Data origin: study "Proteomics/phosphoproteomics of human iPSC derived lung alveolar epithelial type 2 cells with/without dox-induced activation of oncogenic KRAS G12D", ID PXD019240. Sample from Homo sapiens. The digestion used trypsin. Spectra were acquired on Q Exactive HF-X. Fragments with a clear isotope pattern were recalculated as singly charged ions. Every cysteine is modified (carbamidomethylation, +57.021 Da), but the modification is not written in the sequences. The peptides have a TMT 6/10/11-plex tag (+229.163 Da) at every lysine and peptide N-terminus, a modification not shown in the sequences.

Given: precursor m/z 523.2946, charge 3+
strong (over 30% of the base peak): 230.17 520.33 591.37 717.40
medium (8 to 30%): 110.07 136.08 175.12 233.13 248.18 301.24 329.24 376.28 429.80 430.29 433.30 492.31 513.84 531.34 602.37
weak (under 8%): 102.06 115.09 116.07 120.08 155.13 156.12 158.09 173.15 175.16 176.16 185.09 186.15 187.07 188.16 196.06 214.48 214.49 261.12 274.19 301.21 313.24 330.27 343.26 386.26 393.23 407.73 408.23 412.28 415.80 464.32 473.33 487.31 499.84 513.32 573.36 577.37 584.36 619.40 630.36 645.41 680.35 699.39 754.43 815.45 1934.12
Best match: VTTADPYASGK
P(correct): 0.99
Modified residues: only the fixed ones | Precursor error: -2.5 ppm | Bonds covered: 10 of 10 | Protein match: Large ribosomal subunit protein bL19m (MRPL19, P49406) | Location: 119-129 | Measured neutral mass: 1566.862 Da
Matched peaks:
| m/z | ion |
|---|---|
| 717.40 | b5 |
| 230.17 | tag ion |
| 520.33 | y3 |
| 591.37 | y4 |
| 433.30 | y2 |
| 136.08 | imm. Y |
| 376.28 | y1 |
| 602.37 | b4 |
| 329.24 | b1 |
| 531.34 | b3 |
| 233.13 | internal PY-CO |
| 430.29 | b2 |
| 301.24 | a1 |
| 513.32 | b3-H2O |
| 261.12 | internal PY |
| 584.36 | b4-H2O |
| 754.43 | y5 |
| 699.39 | b5-H2O |
| 573.36 | y4-H2O |
| 412.28 | b2-H2O |
| 187.07 | internal AD |